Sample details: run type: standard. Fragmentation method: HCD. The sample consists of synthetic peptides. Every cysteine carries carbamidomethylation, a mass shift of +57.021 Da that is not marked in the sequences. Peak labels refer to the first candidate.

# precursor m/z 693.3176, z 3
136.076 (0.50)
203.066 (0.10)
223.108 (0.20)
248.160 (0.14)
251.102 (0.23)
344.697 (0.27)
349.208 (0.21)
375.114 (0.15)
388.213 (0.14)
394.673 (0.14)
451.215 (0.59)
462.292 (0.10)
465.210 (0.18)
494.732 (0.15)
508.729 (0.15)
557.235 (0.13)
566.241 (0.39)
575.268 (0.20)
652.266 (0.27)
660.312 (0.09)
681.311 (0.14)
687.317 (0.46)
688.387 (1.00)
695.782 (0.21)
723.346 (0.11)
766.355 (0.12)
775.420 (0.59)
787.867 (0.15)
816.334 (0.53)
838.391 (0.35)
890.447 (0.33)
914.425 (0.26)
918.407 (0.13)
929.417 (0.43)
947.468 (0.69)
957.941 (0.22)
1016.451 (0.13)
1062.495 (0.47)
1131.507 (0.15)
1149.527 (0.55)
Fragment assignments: y_2 +TK at 248.16, y_3 +T at 349.21, y_4 +L at 462.29, y_6 +PE at 688.39, y_6^2+ at 344.70, y_7 +S at 775.42, y_7^2+ at 388.21, y_8 +D at 890.45, y_9 +G at 947.47, y_10 +D at 1062.50, y_11 +S at 1149.53, y_11^2+ at 575.27, y_17^2+ at 914.43, y_18^2+ +S at 957.94, b_2 +YS at 251.10, b_7 at 816.33, b_8 +L at 929.42, b_8^2+ at 465.21, b_9 +S at 1016.45, b_9^2+ at 508.73, b_10^2+ +D at 566.24, b_12^2+ +GD at 652.27, b_13^2+ +S at 695.78, y_11-H2O at 1131.51, b_10-H2O^2+ at 557.24, a_2 at 223.11, p-H2O^3+ at 687.32, SD internal at 203.07, SDGD internal at 375.11, imm(Y) at 136.08
Peptide call: YSCKGGYLSDGDSPELTTK
Conf.: 0.99
Modified residues: only the fixed ones
Monoisotopic mass: 2076.9310 Da
Intensity explained: 83%
Bonds covered: 12 of 18
Observed mass: 2076.931 Da
Stretches of unproven order: C3-Y7, P14-E15, T18-K19